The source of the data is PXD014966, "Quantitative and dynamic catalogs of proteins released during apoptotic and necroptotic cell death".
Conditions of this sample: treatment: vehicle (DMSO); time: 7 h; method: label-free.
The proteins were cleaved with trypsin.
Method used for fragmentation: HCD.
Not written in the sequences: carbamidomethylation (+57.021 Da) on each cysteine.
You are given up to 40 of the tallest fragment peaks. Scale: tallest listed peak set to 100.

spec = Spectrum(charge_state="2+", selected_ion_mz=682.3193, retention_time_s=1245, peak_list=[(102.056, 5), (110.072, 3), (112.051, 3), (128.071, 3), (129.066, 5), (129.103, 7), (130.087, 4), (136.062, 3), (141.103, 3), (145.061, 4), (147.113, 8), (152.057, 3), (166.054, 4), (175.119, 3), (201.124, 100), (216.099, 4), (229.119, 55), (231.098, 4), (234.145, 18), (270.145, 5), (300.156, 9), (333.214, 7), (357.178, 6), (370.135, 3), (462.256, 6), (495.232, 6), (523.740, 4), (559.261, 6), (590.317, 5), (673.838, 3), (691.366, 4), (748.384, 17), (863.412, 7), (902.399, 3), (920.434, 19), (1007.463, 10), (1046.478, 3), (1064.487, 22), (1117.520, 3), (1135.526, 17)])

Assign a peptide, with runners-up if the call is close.
DIAGSGDGTQEVSK - 0.99

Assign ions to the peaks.
m/z 201.124: a2+
m/z 229.119: b2+
m/z 1064.487: y11+
m/z 920.434: y9+
m/z 234.145: y2+
m/z 1135.526: y12+
m/z 748.384: y7+
m/z 1007.463: y10+
m/z 300.156: b3+
m/z 147.113: y1+
m/z 129.103: y1-H2O+
m/z 863.412: y8+
m/z 333.214: y3+
m/z 357.178: b4+
m/z 462.256: y4+
m/z 495.232: y10-H2O++
m/z 559.261: y12-H2O++
m/z 102.056: imm(E)
m/z 590.317: y5+
m/z 129.066: int(AG)
m/z 216.099: int(AGS)
m/z 130.087: y1-NH3+
m/z 523.740: y11-H2O++
m/z 691.366: y6+
m/z 145.061: int(GS)
m/z 1046.478: y11-H2O+
m/z 1117.520: y12-H2O+

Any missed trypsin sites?
No.

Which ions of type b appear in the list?
b2, b3 and b4.

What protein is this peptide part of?
SAFB-like transcription modulator (SLTM, Q9NWH9), residues 197 to 210.